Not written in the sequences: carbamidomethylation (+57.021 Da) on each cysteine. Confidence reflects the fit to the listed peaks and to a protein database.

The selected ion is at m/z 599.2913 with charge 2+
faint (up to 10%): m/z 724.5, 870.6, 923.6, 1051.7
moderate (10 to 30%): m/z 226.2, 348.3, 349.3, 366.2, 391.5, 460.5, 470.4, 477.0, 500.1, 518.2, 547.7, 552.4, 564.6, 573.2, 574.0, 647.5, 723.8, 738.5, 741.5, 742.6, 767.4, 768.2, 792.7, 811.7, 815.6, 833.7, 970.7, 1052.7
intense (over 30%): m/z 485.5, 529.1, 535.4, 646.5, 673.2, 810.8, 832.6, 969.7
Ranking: {"NNHWGEANKK": 0.99}
PTMs: none | Chemical formula: C51H76N18O16 | Theoretical neutral mass: 1196.5687 Da | Protein match: Trinucleotide repeat-containing gene 6A protein (TNRC6A, Q8NDV7) | Location: 863-872 | Species: Homo sapiens | Observed mass: 1196.568 Da
Peak annotations: b3-H2O+ 348.3 | b3+ 366.2 | y4+ 460.5 | y8++ 485.5 | b4-NH3+ 535.4 | b4+ 552.4 | y6+ 646.5 | y6+ 13C 647.5 | b6+ 738.5 | y7-NH3+ 815.6 | y7+ 832.6 | y7+ 13C 833.7 | b8+ 923.6 | y8+ 969.7 | y8+ 13C 970.7 | b9+ 1051.7

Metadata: Material from Homo sapiens was analysed. Protease used: trypsin. Measured on LTQ Orbitrap Velos. Fragment masses are of low resolution, good to about 0.5 m/z.